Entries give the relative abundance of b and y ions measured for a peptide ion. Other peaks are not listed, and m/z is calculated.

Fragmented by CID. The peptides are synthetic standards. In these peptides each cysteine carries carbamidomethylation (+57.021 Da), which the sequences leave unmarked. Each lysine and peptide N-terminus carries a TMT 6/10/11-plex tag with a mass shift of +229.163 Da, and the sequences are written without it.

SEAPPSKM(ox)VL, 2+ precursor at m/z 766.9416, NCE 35
446.245 67 b2
517.282 100 b3
578.342 33 b7++
651.860 33 b8++
701.394 67 b9++
735.464 50 y4
1016.601 100 y7
1087.638 33 y8

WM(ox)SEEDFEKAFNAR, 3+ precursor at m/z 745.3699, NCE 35
246.156 1 y2
360.199 1 y3
416.250 8 b1
468.285 15 y6++
507.267 3 y4
532.806 2 y7++
563.285 3 b2
578.305 4 y5
606.340 100 y8++
650.317 2 b3
663.854 22 y9++
728.375 21 y10++
779.360 5 b4
792.896 3 y11++
828.903 6 b9++
836.412 11 y12++
864.421 10 b10++
908.402 6 b5
909.930 6 y13++
935.562 3 y6
937.955 4 b11++
994.977 5 b12++
1023.429 32 b6
1030.495 16 b13++
1299.540 3 b8

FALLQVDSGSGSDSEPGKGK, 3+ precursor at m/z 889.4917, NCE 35
376.276 14 y1
377.239 15 b1
395.781 1 y3++
433.297 11 y2
448.276 19 b2
472.818 100 y5++
561.360 33 b3
638.369 8 y8++
674.444 23 b4
681.885 3 y9++
710.396 12 y10++
782.423 12 y12++
790.555 8 y3
802.502 36 b5
825.939 95 y13++
847.577 11 y4
901.571 16 b6
932.986 18 y15++
944.629 52 y5
997.016 14 y16++
1016.598 59 b7
1053.558 26 y17++
1073.672 4 y6
1103.630 7 b8
1110.100 12 y18++
1117.589 16 b18++
1145.618 36 y19++
1160.651 18 b9
1247.683 11 b10
1275.731 3 y8
1304.705 3 b11
1362.763 1 y9
1391.737 1 b12
1419.784 5 y10
1506.764 29 b13
1563.838 1 y12
1593.796 1 b14
1650.870 3 y13
1722.838 16 b15
1864.965 1 y15